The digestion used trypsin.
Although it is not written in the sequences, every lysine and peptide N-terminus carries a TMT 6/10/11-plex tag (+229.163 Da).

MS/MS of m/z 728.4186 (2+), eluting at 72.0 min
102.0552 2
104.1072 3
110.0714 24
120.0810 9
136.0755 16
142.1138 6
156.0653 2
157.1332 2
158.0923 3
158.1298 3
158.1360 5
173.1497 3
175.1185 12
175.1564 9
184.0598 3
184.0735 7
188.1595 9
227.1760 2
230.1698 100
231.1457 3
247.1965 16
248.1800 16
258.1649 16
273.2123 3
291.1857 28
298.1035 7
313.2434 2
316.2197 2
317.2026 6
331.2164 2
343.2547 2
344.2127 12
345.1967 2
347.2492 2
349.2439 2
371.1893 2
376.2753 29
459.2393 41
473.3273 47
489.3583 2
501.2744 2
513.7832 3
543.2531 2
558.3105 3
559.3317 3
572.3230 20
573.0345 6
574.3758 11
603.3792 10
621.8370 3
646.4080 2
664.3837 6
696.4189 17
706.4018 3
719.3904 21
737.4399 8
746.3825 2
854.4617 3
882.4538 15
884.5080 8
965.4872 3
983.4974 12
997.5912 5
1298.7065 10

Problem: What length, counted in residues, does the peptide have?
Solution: Peptide length = 8 residues.

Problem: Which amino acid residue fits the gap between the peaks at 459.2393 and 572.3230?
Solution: The gap equals 113.0837 and corresponds to leucine or isoleucine (L/I), which has a residue mass of 113.0841.

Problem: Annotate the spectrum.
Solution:
ion	m/z
imm. F	120.0810
imm. Y	136.0755
tag ion	230.1698
a1	316.2197
b1	344.2127
y1	376.2753
b2	459.2393
y2	473.3273
b3	572.3230
y3	574.3758
b4	719.3904
y4	737.4399
a5	854.4617
b5	882.4538
y5	884.5080
b6-18	965.4872
b6	983.4974
y6	997.5912

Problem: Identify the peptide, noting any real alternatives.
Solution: NDIFYTPK (prob. 0.99)

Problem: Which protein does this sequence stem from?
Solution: Protein CINCH (PF3D7_0407800, Q9U0K8), residues 1360 to 1367.

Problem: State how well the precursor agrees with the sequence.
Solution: +3.5 ppm, based on a calculated m/z of 728.4160.